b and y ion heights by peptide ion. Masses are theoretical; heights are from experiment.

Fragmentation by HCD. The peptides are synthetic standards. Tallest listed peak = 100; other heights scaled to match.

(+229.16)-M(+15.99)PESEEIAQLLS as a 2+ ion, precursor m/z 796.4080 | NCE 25
219.134	6	y2
332.218	8	y3
377.206	11	b1
460.277	6	y4
603.301	8	b3
819.376	14	b5
948.418	100	b6
1061.502	50	b7
1132.539	47	b8
1260.598	33	b9
1373.682	6	b10

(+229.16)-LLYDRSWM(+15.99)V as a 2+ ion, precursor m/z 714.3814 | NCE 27
265.122	33	y2
343.254	95	b1
445.768	25	b5++
451.201	8	y3
456.338	43	b2
489.285	29	b6++
582.324	23	b7++
619.402	17	b3
655.842	90	b8++
694.334	76	y5
734.429	100	b4
809.361	10	y6
972.424	30	y7
1085.508	48	y8

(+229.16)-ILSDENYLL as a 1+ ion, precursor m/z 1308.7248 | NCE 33
343.254	74	b1
456.338	56	b2
543.370	22	b3
658.397	100	b4
787.440	47	b5
901.483	84	b6
1064.546	70	b7
1177.630	36	b8

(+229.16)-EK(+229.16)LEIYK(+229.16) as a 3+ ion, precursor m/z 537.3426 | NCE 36
358.739	23	b2++
359.213	13	b1
376.276	26	y1
415.281	20	b3++
479.802	100	b4++
536.344	33	b5++
539.339	47	y2
617.876	20	b6++
626.407	28	y6++
652.423	38	y3
716.471	3	b2
781.466	20	y4
829.555	3	b3
894.550	16	y5
958.597	13	b4
1071.681	8	b5
1234.745	4	b6

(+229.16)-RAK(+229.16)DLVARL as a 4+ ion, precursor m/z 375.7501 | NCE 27
310.536	100	b4+++
348.231	7	b5+++
359.240	6	y3
381.253	2	b6+++
404.932	2	b7+++
458.309	11	y4
571.393	18	y5

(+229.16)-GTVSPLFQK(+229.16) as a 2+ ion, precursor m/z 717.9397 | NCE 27
287.192	24	b1
376.276	58	y1
388.239	47	b2
431.273	6	y5++
474.789	5	y6++
487.308	75	b3
504.334	34	y2
574.340	100	b4
651.403	27	y3
764.487	5	y4
784.477	16	b6
861.540	50	y5
948.572	34	y6
1059.604	12	b8
1148.688	5	y8

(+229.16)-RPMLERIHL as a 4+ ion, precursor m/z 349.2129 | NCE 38
132.102	29	y1
193.639	22	b1++
242.166	8	b2++
269.161	14	y2
307.686	14	b3++
338.202	100	b6+++
364.228	14	b4++
375.897	14	b7+++
386.271	9	b1
421.583	3	b8+++
428.749	47	b5++
506.800	9	b6++
538.346	4	y4
563.342	13	b7++
614.365	2	b3
667.389	6	y5
780.473	3	y6
856.491	11	b5
911.513	3	y7

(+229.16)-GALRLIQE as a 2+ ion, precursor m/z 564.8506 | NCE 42
148.060	10	y1
276.119	22	y2
287.192	18	b1
314.211	100	b4++
358.229	65	b2
370.753	22	b5++
389.203	4	y3
427.295	20	b6++
471.313	55	b3
491.324	24	b7++
627.414	4	b4
658.388	6	y5
740.498	2	b5
771.472	6	y6
842.509	24	y7
853.582	2	b6

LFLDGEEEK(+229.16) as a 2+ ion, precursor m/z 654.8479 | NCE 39
261.160	95	b2
376.276	100	y1
505.318	66	y2
634.361	72	y3
763.404	15	y4
820.425	61	y5
935.452	52	y6
1048.536	16	y7

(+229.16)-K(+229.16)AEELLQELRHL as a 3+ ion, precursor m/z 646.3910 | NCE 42
132.102	4	y1
269.161	51	y2
294.218	23	b1++
329.736	10	b2++
394.258	42	b3++
425.262	9	y3
458.779	100	b4++
515.321	61	b5++
538.346	33	y4
571.863	37	b6++
587.428	9	b1
635.892	36	b7++
667.389	9	y5
700.414	31	b8++
756.956	10	b9++
787.508	4	b3
795.447	20	y6
908.531	16	y7
916.550	13	b4
1021.615	11	y8
1029.635	10	b5
1142.719	8	b6
1150.658	6	y9
1350.738	5	y11